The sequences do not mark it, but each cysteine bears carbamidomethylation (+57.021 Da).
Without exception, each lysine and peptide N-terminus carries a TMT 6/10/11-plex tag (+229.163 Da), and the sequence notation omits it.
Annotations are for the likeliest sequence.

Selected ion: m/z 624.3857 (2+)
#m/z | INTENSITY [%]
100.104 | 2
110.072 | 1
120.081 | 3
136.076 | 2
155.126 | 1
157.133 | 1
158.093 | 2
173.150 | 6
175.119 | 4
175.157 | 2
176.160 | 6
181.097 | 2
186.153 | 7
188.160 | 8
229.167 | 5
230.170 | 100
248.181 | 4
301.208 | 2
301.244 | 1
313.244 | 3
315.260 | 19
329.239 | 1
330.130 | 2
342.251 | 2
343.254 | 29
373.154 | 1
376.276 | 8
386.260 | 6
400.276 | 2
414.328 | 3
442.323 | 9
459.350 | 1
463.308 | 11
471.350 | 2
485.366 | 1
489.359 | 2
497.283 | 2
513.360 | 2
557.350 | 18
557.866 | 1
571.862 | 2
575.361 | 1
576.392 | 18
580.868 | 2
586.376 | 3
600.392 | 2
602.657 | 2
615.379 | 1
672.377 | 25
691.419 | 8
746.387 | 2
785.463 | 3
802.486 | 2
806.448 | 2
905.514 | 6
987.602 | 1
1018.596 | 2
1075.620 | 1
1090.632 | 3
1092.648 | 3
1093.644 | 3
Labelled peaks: y2 +KS 463.31; y3 +I 576.39; y4 +D 691.42; y5 +D 806.45; y6 +V 905.51; b1 +L 343.25; b2 +V 442.32; b3 +D 557.35; b4 +D 672.38; b5 +I 785.46; b6^2+ +K 571.86; a1 315.26; a2 414.33; parent-H2O^2+ 615.38; internal-VDD 330.13; internal-IK 471.35; internal-DIK 586.38; cleaved tag 230.17
Putative peptide: LVDDIKS
Est. probability: 99%
Elemental formula: C50[13C]8H100N10[15N]2O17
Monoisotopic mass: 1246.7538 Da
Share of listed intensity explained: 69%
Bond coverage: 6 of 6
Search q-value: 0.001

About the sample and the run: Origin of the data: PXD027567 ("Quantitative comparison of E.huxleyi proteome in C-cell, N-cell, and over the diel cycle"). Taxon: Emiliania huxleyi. The proteins underwent trypsin digestion. Peptides were fragmented with HCD and the spectra were recorded on Q Exactive HF.